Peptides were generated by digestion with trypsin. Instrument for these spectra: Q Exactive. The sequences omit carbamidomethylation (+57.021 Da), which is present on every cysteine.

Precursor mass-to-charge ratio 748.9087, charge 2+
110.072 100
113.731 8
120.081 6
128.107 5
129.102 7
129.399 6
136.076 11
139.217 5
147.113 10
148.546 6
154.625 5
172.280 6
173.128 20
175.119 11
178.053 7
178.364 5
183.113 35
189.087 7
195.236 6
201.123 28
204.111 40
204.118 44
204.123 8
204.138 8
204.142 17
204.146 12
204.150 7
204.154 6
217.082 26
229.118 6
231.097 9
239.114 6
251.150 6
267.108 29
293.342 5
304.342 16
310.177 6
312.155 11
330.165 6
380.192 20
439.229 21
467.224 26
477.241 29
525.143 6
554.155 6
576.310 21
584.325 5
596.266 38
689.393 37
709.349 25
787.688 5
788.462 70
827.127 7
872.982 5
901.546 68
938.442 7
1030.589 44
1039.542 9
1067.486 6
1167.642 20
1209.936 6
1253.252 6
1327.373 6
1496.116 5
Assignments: 175.119 = y1, 477.241 = y5, 576.310 = y6, 689.393 = y7, 788.462 = y8, 901.546 = y9, 1030.589 = y10, 1167.642 = y11, 584.325 = y11^2+, 217.082 = b2, 330.165 = b3, 467.224 = b4, 596.266 = b5, 709.349 = b6, 312.155 = b3-H2O, 189.087 = a2, 439.229 = a4, 239.114 = internal HE-CO, 251.150 = internal IH, 267.108 = internal HE, 380.192 = internal EIH, 110.072 = H immonium
Candidates:
1) SEIHEIVLVGGSTR (very strong, 99%)
Modifications: none | Calculated mass: 1495.7995 Da | Mass error: +2.3 ppm | Explained intensity: 59% | Measured neutral mass: 1495.803 Da | Residues the ladder does not order: S1-E2, G10-T13